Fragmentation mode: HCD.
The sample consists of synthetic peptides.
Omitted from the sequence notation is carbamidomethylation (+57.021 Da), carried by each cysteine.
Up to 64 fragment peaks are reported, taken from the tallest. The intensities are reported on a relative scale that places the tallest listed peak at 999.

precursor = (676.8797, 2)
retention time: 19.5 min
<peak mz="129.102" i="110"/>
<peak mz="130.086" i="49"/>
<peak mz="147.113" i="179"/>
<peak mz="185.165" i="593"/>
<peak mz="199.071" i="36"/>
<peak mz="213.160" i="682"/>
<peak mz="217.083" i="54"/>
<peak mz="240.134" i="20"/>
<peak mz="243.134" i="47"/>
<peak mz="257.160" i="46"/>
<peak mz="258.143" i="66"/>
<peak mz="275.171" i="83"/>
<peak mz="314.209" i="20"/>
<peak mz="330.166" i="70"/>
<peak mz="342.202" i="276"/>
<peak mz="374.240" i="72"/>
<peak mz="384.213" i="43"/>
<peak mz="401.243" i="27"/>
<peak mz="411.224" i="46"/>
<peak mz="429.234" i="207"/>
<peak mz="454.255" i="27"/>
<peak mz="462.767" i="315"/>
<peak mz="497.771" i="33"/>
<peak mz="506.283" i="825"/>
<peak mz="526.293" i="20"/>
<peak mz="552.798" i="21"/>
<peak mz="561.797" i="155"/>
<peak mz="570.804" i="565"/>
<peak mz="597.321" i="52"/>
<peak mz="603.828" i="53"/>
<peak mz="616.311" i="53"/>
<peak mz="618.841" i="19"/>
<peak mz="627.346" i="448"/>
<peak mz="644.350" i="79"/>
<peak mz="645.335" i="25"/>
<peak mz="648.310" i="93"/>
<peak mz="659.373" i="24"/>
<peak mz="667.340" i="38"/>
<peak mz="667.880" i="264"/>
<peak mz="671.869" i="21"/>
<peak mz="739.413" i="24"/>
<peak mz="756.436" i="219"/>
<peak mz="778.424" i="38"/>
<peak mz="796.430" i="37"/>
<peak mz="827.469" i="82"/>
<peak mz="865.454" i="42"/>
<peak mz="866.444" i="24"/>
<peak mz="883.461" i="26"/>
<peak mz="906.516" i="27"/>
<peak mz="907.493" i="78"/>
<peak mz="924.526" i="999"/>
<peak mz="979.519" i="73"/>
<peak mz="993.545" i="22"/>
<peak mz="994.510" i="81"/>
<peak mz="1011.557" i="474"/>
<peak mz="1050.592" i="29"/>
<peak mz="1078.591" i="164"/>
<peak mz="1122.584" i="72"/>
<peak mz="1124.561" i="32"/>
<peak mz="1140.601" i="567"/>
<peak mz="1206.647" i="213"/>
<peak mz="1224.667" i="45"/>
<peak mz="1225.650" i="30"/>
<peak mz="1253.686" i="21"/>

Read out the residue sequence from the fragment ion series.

Neutral mass 1351.745 Da (precursor m/z 676.8797, 2+).

Reading the y ions from the C-terminus, with water plus a proton (19.018) as the start:
y1 147.113: +128.095 = K
y2 275.171: +128.058 = Q
y3 374.240: +99.069 = V
y? 756.436: +382.196 = residues not identified by this step
y? 827.469: +71.033 = A
y? 924.526: +97.057 = P
y? 1011.557: +87.031 = S
y? 1140.601: +129.044 = E
y? 1253.686: +113.085 = L/I
MH+ - last y ion: 99.07 = V

Starting from a proton (1.007), the b series reads from the N-terminus:
b2 213.160: +212.153 = a gap that could be L/I + V
b3 342.202: +129.042 = E
b4 429.234: +87.032 = S
b6 597.321: +168.087 = a gap that could be A + P
b? 979.519: +382.198 = residues not identified by this step
b? 1078.591: +99.072 = V
b? 1206.647: +128.056 = Q
Step from the last b ion to MH+ less water: 128.09 = K

Result: VLESPA{382.198}VQK, incomplete where a mass is shown. Mass does not tell L from I, so L stands for either.

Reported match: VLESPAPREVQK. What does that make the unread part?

- PRE: calculated 382.196, observed 382.198
Peptide mass: 1351.746 Da (calculated).

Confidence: very strong
Fragment matches:
129.102,y1-H2O
130.086,y1-NH3
147.113,y1
185.165,a2
199.071,internal ES-H2O
213.160,b2
217.083,internal ES
243.134,internal LE
257.160,y2-H2O
258.143,y2-NH3
275.171,y2
314.209,a3
330.166,internal LES
342.202,b3
374.240,y3
411.224,b4-H2O
429.234,b4
454.255,y8-NH3++
462.767,y8++
497.771,y9-NH3++
506.283,y9++
561.797,y10-H2O++
570.804,y10++
597.321,b6
603.828,b11++
627.346,y11++
667.880,prec-H2O++
739.413,y6-NH3
756.436,y6
827.469,y7
906.516,y8-H2O
907.493,y8-NH3
924.526,y8
979.519,b9
993.545,y9-H2O
1011.557,y9
1050.592,a10
1078.591,b10
1122.584,y10-H2O
1140.601,y10
1206.647,b11
1253.686,y11